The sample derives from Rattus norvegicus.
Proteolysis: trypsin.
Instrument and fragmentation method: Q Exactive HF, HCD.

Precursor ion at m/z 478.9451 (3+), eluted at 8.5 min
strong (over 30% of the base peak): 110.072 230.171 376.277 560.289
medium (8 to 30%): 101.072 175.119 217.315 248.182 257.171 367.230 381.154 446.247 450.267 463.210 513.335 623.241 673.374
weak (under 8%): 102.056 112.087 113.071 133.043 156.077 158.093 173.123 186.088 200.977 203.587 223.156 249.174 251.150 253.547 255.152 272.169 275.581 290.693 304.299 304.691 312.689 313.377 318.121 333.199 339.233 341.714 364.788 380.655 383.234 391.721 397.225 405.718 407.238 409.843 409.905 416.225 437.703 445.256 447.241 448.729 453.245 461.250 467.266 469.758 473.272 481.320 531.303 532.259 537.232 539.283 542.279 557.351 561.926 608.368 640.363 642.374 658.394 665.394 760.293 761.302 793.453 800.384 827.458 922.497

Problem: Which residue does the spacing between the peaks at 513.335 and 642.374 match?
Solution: Observed 129.039, residue mass 129.043, matched to glutamate (E).

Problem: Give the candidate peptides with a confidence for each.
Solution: (+229.16)-HLQGQEHK(+229.16) (99%)

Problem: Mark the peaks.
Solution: 101.07: imm. Q | 102.06: imm. E | 110.07: imm. H | 230.17: cleaved tag | 257.17: y2++ | 304.69: b3++ | 312.69: y3-H2O++ | 333.20: b4++ | 339.23: a1 | 367.23: b1 | 376.28: y1 | 397.23: b5++ | 405.72: y5-NH3++ | 473.27: prec-NH3+++ | 513.34: y2 | 608.37: b3 | 642.37: y3 | 665.39: b4 | 793.45: b5 | 827.46: y5 | 922.50: b6
Probably mixed in: (+229.16)-SQDLHC(+57.02)GAC(+57.02)R [z=3] - 175.12: y1 | 463.21: y4 | 560.29: b3 | 623.24: y5 | 673.37: b4 | 760.29: y6